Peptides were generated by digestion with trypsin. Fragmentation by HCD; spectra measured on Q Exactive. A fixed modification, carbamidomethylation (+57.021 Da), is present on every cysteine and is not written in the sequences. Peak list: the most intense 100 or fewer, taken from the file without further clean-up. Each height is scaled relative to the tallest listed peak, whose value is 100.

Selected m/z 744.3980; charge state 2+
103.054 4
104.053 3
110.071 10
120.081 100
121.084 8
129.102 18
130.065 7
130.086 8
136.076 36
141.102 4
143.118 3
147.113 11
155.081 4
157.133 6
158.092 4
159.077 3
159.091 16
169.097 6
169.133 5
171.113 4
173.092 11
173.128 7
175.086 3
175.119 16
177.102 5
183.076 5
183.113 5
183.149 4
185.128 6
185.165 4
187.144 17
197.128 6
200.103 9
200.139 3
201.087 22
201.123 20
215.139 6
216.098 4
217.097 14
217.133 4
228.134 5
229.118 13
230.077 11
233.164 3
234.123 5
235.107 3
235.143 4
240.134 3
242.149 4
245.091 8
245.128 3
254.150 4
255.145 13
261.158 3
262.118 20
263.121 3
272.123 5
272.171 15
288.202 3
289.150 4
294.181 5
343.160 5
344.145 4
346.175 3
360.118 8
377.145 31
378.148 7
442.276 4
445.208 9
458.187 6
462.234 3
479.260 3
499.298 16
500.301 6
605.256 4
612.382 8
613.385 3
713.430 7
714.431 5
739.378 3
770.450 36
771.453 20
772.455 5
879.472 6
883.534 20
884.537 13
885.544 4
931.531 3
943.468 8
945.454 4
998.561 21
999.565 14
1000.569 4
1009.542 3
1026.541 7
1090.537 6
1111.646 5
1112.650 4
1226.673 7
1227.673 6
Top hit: FNDLDLGTIGGLPR
Est. probability: 0.99
Mods: none | Chemical formula: C66H106N18O21 | Monoisotopic mass: 1486.7780 Da | Bond coverage: 11 of 13 | Neutral mass: 1486.781 Da | Residues the ladder does not order: F1-N2, G11-L12
Assignments: y1 175.12; y2 272.17; y4 442.28; y5 499.30; y6 612.38; y7 713.43; y8 770.45; y9 883.53; y10 998.56; y11 1111.65; y12 1226.67; b2 262.12; b3 377.15; b5 605.26; y1-17 158.09; y2-17 255.15; b2-17 245.09; b3-17 360.12; a2 234.12; int(LG-28) 143.12; int(GT) 159.08; int(LG) 171.11; int(TI-28) 187.14; int(TI-18) 197.13; int(DL-28) 201.12; int(TI) 215.14; int(IGG) 228.13; int(DL) 229.12; int(ND) 230.08; int(NDL) 343.16; int(DLD) 344.15; int(NDLD) 458.19; F immonium 120.08; F immonium+i 121.08; b2+i 263.12; b3+i 378.15; y5+i 500.30; y6+i 613.39; y7+i 714.43; y8+i 771.45; y8+2i 772.46; y9+i 884.54; y9+2i 885.54; y10+i 999.57; y10+2i 1000.57; y11+i 1112.65; y12+i 1227.67